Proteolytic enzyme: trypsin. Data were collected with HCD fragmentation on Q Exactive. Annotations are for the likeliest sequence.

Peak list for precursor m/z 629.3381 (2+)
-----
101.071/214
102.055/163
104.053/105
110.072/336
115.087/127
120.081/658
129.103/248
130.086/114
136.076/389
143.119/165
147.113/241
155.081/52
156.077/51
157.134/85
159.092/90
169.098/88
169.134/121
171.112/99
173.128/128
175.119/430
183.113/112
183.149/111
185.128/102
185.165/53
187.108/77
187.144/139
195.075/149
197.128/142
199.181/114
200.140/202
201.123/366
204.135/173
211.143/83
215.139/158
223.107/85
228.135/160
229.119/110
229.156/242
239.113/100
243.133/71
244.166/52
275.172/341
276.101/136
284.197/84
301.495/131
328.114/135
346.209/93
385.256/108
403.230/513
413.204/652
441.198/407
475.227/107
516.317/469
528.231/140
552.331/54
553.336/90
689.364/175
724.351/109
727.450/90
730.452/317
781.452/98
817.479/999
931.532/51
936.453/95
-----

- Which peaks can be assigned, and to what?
  101.07 -> Q immonium; 129.10 -> y1-H2O; 130.09 -> y1-NH3; 147.11 -> y1; 187.11 -> y2-NH3; 195.08 -> b2-H2O; 204.14 -> y2; 275.17 -> y3; 284.20 -> internal-ILG; 328.11 -> b3; 346.21 -> y4; 403.23 -> y5; 413.20 -> a4; 441.20 -> b4; 516.32 -> y6; 528.23 -> b5; 724.35 -> b7-H2O; 730.45 -> y8; 817.48 -> y9

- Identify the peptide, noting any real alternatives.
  {"[-17.0265]-QTDISTILGAAGK": 0.99}

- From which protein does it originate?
  Nuclear pore complex protein (NUP107, A0A8V0YN32, Gallus gallus), residues 72 to 84.

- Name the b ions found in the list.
  b3, b4 and b5.

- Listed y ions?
  y1, y2, y3, y4, y5, y6, y8 and y9.